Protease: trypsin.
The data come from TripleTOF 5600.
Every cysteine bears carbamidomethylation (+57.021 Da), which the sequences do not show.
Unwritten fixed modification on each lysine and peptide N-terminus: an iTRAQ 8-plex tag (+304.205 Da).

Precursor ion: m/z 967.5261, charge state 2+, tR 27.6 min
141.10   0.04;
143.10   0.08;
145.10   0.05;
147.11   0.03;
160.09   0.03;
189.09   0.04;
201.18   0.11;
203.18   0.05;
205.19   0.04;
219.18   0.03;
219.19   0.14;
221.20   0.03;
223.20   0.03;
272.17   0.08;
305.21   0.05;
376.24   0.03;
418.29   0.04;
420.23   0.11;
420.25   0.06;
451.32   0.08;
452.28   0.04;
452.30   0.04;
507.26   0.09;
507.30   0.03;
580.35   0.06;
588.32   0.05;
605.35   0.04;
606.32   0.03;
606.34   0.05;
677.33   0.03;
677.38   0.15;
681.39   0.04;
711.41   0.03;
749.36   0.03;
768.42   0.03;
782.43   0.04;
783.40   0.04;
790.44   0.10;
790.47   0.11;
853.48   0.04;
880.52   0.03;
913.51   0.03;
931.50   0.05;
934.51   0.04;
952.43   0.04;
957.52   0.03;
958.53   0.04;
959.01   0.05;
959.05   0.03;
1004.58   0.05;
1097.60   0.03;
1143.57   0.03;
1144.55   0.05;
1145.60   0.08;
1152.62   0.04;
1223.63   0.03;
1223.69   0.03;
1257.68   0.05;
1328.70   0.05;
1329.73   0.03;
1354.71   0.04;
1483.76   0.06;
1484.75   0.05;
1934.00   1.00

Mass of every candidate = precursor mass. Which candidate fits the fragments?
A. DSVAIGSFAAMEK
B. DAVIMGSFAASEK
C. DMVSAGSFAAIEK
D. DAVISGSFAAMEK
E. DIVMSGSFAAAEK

Answer: A

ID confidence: 0.99
Peak identities: 451.32 y1; 507.26 b2; 580.35 y2; 588.32 b3-H2O; 606.34 b3; 677.38 b4; 711.41 y3; 782.43 y4; 790.47 b5; 853.48 y5; 934.51 b7; 958.53 p-H2O(2+); 959.01 p-NH3(2+); 1152.62 b9; 1223.63 b10; 1257.68 y9; 1328.70 y10; 1354.71 b11; 1483.76 b12